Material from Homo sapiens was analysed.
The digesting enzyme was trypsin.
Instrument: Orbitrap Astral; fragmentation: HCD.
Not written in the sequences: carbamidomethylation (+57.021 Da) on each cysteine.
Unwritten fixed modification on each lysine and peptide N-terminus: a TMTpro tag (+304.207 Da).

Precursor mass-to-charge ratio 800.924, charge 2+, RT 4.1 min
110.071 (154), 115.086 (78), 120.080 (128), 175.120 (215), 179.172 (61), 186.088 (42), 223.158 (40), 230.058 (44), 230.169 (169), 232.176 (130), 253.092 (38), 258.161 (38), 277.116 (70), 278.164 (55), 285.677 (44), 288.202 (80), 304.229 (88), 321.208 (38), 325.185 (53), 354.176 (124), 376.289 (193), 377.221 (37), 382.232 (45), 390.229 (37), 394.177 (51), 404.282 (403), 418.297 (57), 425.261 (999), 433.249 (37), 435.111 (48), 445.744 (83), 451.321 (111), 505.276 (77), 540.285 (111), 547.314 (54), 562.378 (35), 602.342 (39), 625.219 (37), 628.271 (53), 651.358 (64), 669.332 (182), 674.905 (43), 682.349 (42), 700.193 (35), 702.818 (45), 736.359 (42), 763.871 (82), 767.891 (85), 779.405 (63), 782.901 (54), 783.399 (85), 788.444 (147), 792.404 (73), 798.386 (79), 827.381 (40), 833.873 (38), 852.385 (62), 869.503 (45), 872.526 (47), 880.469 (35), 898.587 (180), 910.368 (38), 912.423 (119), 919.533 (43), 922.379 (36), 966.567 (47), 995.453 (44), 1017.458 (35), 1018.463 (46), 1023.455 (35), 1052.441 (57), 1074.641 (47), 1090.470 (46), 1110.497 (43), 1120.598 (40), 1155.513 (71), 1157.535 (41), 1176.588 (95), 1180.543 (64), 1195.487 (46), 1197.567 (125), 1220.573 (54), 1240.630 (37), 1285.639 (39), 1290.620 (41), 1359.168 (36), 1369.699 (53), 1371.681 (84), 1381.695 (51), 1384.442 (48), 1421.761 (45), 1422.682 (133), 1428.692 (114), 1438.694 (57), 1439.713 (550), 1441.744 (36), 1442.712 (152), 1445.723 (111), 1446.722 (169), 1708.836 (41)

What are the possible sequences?
#1 VWVNEEDHLR (0.99)

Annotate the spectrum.
110.071,imm H
175.120,y1
288.202,y2
376.289,a1
404.282,b1
425.261,y3
540.285,y4
562.378,a2
669.332,y5
792.404,prec-NH3 2+
798.386,y6
912.423,y7
1176.588,b7
1180.543,y9-NH3
1197.567,y9

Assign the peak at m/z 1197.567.
m/z 1197.567 is identified as y9, representing the last 9 residues (WVNEEDHLR), charge 1+.

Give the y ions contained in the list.
y1, y2, y3, y4, y5, y6, y7 and y9.